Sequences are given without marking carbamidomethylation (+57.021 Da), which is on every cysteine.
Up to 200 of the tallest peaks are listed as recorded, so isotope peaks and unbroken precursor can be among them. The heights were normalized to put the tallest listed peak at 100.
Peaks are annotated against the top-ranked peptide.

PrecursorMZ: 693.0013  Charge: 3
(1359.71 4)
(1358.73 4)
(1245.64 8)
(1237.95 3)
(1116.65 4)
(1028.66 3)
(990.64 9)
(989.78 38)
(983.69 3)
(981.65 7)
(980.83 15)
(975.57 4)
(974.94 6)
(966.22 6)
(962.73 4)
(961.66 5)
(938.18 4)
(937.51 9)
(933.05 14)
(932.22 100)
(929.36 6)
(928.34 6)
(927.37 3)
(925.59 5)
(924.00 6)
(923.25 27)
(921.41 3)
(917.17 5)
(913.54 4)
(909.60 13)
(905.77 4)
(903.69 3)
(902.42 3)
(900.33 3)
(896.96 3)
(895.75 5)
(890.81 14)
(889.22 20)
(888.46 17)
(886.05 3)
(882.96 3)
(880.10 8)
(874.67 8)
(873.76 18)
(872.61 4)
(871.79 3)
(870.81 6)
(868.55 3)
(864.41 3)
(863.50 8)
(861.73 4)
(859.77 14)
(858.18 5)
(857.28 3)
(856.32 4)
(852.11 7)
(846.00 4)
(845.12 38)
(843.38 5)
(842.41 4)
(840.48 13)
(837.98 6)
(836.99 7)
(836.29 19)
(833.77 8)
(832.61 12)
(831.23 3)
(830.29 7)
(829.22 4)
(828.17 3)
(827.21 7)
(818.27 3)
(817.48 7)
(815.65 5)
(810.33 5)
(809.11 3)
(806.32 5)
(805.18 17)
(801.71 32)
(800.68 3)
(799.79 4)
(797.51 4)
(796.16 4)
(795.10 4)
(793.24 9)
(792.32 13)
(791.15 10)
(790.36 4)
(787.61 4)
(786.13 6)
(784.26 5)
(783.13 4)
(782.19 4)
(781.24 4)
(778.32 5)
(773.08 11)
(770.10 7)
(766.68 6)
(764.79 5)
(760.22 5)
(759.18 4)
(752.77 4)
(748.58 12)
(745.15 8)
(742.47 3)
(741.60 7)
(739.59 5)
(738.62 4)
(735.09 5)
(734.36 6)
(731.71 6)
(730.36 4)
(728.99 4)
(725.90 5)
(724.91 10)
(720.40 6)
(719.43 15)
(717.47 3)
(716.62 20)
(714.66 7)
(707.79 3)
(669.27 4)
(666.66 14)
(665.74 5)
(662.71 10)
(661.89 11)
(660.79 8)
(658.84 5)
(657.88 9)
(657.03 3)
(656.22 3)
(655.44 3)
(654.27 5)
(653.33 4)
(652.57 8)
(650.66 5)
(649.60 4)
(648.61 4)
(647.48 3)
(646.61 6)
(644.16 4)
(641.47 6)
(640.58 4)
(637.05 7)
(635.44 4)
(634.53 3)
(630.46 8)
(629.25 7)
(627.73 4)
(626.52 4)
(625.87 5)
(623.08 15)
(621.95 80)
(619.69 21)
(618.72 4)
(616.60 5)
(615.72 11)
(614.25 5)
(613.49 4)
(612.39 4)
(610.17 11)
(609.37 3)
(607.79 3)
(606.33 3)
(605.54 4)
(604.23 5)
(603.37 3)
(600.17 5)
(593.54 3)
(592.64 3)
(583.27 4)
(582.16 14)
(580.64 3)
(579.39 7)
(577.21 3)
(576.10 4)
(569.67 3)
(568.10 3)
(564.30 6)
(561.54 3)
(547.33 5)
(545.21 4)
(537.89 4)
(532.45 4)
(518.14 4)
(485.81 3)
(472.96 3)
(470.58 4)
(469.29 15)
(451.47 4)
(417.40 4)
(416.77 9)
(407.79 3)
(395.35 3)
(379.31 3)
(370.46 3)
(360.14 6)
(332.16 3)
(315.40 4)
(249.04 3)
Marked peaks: y4 469.29; y5 +I 582.16; y6 +H 719.43; y7 +L 832.61; y7^2 416.77; y12^2 716.62; y13^2 +L 773.08; y14^2 +G 801.71; y15^2 +S 845.12; y16^2 +S 888.46; y17^2 +S 932.22; y17^3 621.95; y18^2 +D 989.78; b9 840.48; b12 +YLE 1245.64; b13 +L 1358.73; b14^2 +H 748.58; b15^2 +I 805.18; b16^2 +H 873.76; b17^2 +Q 937.51; y5 isotope 583.27; y6 isotope 720.40; y7 isotope 833.77
Top candidate: VDSSSGLGDYLELHIHQGK plus a sodium ion in place of a proton (+21.982 Da), site not determined [very likely, 90%]
Neutral mass: 2075.982 Da

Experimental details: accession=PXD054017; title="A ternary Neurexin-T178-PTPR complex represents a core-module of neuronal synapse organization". The study's record names Mus musculus and Rattus norvegicus. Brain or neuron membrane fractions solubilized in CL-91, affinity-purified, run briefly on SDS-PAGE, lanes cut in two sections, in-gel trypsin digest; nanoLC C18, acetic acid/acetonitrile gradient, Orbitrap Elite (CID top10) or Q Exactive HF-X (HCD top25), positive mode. Conditions of this sample: material: brain membrane fraction; treatment: affinity purification with anti-NRX1A; method: Orbitrap Elite, CID top10. Digested with trypsin. Fragmentation: CID. Fragment tolerance: 0.5 m/z.